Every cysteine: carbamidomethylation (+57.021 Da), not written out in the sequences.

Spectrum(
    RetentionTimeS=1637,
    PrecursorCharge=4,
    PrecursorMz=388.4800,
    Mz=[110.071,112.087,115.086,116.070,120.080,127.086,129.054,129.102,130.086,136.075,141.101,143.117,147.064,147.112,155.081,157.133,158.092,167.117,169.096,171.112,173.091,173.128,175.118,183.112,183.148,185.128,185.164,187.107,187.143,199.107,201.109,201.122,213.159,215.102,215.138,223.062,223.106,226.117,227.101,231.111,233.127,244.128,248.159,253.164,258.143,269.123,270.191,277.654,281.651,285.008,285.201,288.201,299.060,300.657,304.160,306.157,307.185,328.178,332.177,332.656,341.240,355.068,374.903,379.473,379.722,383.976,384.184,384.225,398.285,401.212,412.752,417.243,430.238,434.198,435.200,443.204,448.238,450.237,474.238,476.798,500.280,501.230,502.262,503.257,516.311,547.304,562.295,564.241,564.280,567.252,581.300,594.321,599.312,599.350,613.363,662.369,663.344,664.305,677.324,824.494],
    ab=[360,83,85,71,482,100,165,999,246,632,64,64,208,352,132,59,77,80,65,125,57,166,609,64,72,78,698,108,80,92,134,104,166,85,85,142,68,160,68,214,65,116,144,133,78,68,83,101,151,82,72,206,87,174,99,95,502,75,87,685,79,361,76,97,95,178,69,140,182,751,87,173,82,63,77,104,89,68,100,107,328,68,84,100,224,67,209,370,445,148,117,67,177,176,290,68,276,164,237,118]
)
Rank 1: IRKPTLDKPTPER
How sure: confident
Modified residues: none | Formula: C68H119N21O20 | Precursor mass error: -2.0 ppm | Explained intensity: 19% | Cleavages seen: 8 of 12 | Protein match: 3-ketoacyl-CoA reductase (HSD17B12, A0A671XZP5) | Residues: 252-264 | Residues the ladder does not order: I1-R2, P4-D7
Peak annotations: Imm-R-NH3 = 112.087, b2-NH3 2+ = 127.086, y1-NH3 = 158.092, y1 = 175.118, y3 2+ = 201.109, b2-NH3 = 253.164, b2 = 270.191, y2 = 304.160, precursor-H2O 4+ = 383.976, y3-NH3 = 384.184, precursor-NH3 4+ = 384.225, b3 = 398.285, y3 = 401.212, b7 2+ = 412.752, b8 2+ = 476.798, y4 = 502.262, y5-H2O = 581.300, y5 = 599.312, b7 = 824.494

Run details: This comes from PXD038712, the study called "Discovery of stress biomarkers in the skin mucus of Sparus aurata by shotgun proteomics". This one is from Sparus aurata. The digest was prepared with trypsin. Data acquired on Q Exactive.